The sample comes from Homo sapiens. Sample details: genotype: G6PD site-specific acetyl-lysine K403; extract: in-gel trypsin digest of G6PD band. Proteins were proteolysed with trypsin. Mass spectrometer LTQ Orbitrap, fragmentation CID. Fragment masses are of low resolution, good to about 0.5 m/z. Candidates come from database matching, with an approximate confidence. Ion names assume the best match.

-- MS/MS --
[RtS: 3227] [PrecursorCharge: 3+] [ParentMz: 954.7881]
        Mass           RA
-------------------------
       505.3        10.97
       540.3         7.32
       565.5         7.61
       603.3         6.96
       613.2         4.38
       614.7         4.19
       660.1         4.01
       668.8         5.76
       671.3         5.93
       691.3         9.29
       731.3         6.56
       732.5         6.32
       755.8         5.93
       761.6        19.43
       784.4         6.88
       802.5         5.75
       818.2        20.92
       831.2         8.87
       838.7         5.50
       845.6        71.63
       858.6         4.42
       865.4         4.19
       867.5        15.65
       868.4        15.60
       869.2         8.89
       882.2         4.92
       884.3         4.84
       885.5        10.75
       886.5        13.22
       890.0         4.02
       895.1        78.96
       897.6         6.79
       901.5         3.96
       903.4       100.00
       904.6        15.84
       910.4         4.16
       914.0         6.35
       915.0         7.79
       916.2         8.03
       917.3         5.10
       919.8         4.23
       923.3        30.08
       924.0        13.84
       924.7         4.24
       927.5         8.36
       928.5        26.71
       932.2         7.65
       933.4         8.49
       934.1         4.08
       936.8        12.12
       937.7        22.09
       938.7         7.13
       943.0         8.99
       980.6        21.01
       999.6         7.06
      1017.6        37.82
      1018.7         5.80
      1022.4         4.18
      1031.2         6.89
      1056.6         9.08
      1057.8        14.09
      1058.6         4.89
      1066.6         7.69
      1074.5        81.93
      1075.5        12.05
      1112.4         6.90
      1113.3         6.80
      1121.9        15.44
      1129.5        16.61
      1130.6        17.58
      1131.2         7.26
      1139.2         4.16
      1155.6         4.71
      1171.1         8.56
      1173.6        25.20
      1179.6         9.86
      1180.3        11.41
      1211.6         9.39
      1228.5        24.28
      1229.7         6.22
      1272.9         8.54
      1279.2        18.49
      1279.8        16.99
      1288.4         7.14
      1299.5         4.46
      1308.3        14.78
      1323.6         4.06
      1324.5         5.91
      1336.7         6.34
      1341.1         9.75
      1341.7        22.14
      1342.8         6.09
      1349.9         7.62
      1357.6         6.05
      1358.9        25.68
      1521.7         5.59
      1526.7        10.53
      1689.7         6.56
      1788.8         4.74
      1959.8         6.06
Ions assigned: 505.3 -> y5, 691.3 -> y7, 903.4 -> y9, 1017.6 -> y10, 1074.5 -> y11, 1173.6 -> y12, 1336.7 -> y13, 668.8 -> y13 2+, 1521.7 -> y15, 761.6 -> y15 2+, 818.2 -> y16 2+, 867.5 -> y17 2+, 1031.2 -> y20 2+, 1066.6 -> y21 2+, 1130.6 -> y22 2+, 1180.3 -> y23 2+, 1288.4 -> y25 2+, 603.3 -> b5, 731.3 -> b6, 802.5 -> b7, 1129.5 -> b10, 1228.5 -> b11, 1341.7 -> b12, 1526.7 -> b14, 1689.7 -> b15, 845.6 -> b15 2+, 1788.8 -> b16, 895.1 -> b16 2+, 923.3 -> b17 2+, 980.6 -> b18 2+, 1179.6 -> b22 2+, 1272.9 -> b24 2+, 1308.3 -> b25 2+, 1358.9 -> b26 2+, 1155.6 -> y12-H2O, 1057.8 -> y21-H2O 2+, 1279.2 -> y25-H2O 2+, 784.4 -> b7-H2O, 1211.6 -> b11-NH3, 1323.6 -> b12-H2O, 904.6 -> y9 isotope, 1018.7 -> y10 isotope, 1075.5 -> y11 isotope, 1229.7 -> b11 isotope, 1342.8 -> b12 isotope
Match: C[+71.0371]ISEVQANNVVLGQYVGNPDGEGEATK
Chance of being right: 70%